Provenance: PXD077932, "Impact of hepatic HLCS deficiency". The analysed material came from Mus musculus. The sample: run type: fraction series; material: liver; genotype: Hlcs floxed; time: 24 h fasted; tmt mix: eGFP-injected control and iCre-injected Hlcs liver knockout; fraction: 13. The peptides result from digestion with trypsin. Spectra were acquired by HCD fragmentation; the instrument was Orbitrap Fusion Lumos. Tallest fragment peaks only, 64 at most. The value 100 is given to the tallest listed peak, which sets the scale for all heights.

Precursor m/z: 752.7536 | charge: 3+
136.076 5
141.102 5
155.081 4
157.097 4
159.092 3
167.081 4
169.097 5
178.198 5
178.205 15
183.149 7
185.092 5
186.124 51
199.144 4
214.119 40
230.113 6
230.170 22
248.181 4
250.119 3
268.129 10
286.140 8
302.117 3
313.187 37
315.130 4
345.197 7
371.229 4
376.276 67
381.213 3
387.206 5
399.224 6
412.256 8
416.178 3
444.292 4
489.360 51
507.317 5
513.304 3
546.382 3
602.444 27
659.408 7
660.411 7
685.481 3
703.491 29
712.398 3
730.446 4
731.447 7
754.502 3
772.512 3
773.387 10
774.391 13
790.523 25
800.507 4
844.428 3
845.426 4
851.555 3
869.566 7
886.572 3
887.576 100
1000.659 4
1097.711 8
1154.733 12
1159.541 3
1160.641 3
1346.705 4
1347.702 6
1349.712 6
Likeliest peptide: NVVVTQADQM[+15.9949]GPLPSTLIK[+229.1629] (prob. 99%)
Chemical formula: C96[13C]4H171N24[15N]O31S; Calculated mass: 2255.2398 Da; Precursor error: -0.4 ppm; Explained intensity: 78%; Bonds covered: 14 of 18; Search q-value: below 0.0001; Protein: Thioredoxin domain-containing protein 15 (Txndc15, Q6P6J9); Protein positions: 286-304; Organism: Mus musculus
Peak labels:
| m/z | ion |
|---|---|
| 155.081 | internal-GP |
| 157.097 | internal-PS-CO |
| 167.081 | internal-PS-H2O |
| 185.092 | internal-PS |
| 186.124 | a2 |
| 199.144 | internal-VV |
| 214.119 | b2 |
| 230.113 | internal-TQ |
| 230.170 | tag ion |
| 268.129 | internal-PST-H2O |
| 286.140 | internal-PST |
| 302.117 | internal-M[+15.9949]GP |
| 313.187 | b3 |
| 315.130 | internal-QAD |
| 376.276 | y1 |
| 399.224 | internal-LPST |
| 412.256 | b4 |
| 416.178 | internal-TQAD |
| 444.292 | y6++ |
| 489.360 | y2 |
| 513.304 | b5 |
| 602.444 | y3 |
| 685.481 | y4-H2O |
| 703.491 | y4 |
| 712.398 | b7 |
| 772.512 | y5-H2O |
| 790.523 | y5 |
| 869.566 | y6-H2O |
| 887.576 | y6 |
| 1000.659 | y7 |
| 1097.711 | y8 |
| 1154.733 | y9 |
| 1159.541 | b11 |